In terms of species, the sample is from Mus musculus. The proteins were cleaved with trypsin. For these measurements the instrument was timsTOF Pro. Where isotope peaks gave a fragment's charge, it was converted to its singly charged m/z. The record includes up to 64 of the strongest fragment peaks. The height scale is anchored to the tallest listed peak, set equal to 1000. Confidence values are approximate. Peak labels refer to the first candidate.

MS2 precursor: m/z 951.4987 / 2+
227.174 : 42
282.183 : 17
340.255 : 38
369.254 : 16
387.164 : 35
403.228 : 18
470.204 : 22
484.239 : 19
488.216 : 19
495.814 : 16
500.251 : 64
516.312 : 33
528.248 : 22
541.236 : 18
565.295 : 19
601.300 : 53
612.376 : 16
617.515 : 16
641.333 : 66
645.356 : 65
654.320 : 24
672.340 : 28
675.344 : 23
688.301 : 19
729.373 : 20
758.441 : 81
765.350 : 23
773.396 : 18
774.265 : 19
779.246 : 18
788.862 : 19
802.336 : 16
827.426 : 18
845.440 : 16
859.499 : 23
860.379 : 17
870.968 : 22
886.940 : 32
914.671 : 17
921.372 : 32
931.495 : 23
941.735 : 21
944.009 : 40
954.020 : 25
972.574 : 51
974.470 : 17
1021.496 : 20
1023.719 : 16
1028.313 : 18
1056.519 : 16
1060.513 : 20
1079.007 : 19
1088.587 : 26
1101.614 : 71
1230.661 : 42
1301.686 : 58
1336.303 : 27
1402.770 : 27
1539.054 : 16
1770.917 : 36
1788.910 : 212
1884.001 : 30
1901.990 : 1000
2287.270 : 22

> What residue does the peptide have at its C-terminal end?
Arginine, i.e. R.

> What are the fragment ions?
403.228,y3 +LDR
516.312,y4 +I
645.356,y5 +E
758.441,y6 +L
859.499,y7 +T
972.574,y8 +L
1101.614,y9 +E
1230.661,y10 +E
1301.686,y11 +A
1788.910,y16
282.183,b3 +IPA
500.251,b5 +SM
601.300,b6 +T
672.340,b7 +A
1770.917,y16-H2O
654.320,b7-H2O
1901.990,parent
488.216,int(PASMT)

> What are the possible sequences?
IPASMTAEELTLEILDR (confident, 99%)

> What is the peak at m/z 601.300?
m/z 601.300 corresponds to b6, i.e. the first 6 residues (IPASMT), charge 1+.

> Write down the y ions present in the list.
y3, y4, y5, y6, y7, y8, y9, y10, y11 and y16.

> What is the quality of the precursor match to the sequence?
The calculated m/z comes out at 951.4981, for an error of +0.7 ppm.

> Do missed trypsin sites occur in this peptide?
Zero.